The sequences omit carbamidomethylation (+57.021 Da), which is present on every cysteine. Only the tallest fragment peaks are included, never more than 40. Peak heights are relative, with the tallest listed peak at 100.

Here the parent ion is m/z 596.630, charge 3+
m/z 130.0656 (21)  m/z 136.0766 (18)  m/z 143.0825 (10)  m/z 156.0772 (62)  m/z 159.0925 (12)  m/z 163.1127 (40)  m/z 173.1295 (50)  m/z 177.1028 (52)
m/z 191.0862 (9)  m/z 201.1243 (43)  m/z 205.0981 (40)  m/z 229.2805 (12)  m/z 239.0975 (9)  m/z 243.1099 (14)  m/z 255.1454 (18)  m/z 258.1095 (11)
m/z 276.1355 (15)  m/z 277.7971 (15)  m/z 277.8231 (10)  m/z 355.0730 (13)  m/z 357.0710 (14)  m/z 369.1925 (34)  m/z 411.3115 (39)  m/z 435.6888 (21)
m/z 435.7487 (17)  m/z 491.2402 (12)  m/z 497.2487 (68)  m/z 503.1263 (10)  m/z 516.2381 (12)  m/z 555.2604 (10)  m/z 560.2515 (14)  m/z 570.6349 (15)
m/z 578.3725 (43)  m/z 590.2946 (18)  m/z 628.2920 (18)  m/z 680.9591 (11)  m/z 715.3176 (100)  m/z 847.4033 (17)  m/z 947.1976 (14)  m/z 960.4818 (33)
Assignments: 156.08 (y(1)) | 173.13 (internal IS-28) | 177.10 (a(2)) | 201.12 (internal IS) | 205.10 (b(2)) | 243.11 (internal GAN) | 255.15 (y(2)) | 258.11 (internal EQ) | 276.14 (b(3)) | 369.19 (y(3)) | 497.25 (y(5)) | 590.29 (b(6)) | 628.29 (y(6)) | 715.32 (y(7)) | 847.40 (b(8)) | 960.48 (b(9))
Proposed peptides:
1. GFASQVEQLISMGANVH - near certain, 99%
Modified residues: none | Chemical formula: C77H122N22O25S | Monoisotopic mass: 1786.8672 Da | Matched intensity: 60% | Protein's organism: Homo sapiens | Observed mass: 1786.868 Da | Residues whose order the peaks leave open: G1-F2, S4-V6, E7-Q8, G13-A14

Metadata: The biological material was derived from Homo sapiens. Recorded for this sample: material: cultured cells; fraction: HILIC fraction 08. The method of fragmentation was HCD.